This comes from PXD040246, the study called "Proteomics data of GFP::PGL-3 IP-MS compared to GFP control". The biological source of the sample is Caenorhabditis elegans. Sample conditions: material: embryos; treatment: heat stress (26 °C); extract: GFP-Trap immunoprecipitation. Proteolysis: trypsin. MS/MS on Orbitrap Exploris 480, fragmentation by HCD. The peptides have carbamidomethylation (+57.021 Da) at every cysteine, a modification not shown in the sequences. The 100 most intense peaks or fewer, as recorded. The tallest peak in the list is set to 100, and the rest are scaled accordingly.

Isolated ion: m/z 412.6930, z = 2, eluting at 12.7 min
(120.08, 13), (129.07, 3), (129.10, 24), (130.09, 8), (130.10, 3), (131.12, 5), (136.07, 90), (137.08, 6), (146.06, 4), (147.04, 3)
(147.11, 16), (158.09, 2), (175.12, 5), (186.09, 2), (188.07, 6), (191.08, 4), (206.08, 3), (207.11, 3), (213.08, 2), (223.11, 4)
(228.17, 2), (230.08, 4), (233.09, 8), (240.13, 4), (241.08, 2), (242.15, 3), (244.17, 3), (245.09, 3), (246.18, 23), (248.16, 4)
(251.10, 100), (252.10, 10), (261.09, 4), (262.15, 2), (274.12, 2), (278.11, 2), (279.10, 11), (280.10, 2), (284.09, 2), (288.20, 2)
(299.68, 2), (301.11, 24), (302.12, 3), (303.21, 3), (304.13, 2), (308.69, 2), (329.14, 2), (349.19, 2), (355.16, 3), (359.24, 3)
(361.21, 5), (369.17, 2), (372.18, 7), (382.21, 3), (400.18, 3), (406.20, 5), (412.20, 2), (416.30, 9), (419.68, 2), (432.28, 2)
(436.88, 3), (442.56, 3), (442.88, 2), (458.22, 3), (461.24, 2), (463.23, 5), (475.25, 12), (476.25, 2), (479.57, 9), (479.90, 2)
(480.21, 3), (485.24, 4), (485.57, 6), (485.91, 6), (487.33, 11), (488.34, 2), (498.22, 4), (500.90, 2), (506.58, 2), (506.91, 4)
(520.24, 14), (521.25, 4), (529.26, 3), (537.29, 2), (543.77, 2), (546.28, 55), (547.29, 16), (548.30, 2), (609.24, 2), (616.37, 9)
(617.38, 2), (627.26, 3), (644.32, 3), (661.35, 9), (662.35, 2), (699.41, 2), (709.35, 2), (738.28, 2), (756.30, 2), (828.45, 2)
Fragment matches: 147.11 y1 +K, 246.18 y2 +V, 361.21 y3 +D, 475.25 y4 +N, 546.28 y5 +A, 709.35 y6 +Y, 279.10 b2 +DY, 129.10 y1-H2O, 130.09 y1-NH3, 228.17 y2-H2O, 458.22 y4-NH3, 529.26 y5-NH3, 261.09 b2-H2O, 251.10 a2, 158.09 int. AN-CO, 186.09 int. AN, 230.08 int. ND, 301.11 int. AND, 400.18 int. ANDV, 136.07 imm(Y), 130.10 y1-H2O+i, 137.08 imm(Y)+i, 252.10 a2+i, 280.10 b2+i, 302.12 int. AND+i, 547.29 y5+i
Proposed peptide: DYANDVK
Posterior probability: 99%
Modified residues: none; Formula: C35H53N9O14; Monoisotopic mass: 823.3712 Da; Intensity explained: 61%; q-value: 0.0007; Protein match: Threonine--tRNA ligase, cytoplasmic (tars-1, P52709); Order not shown by the fragments: none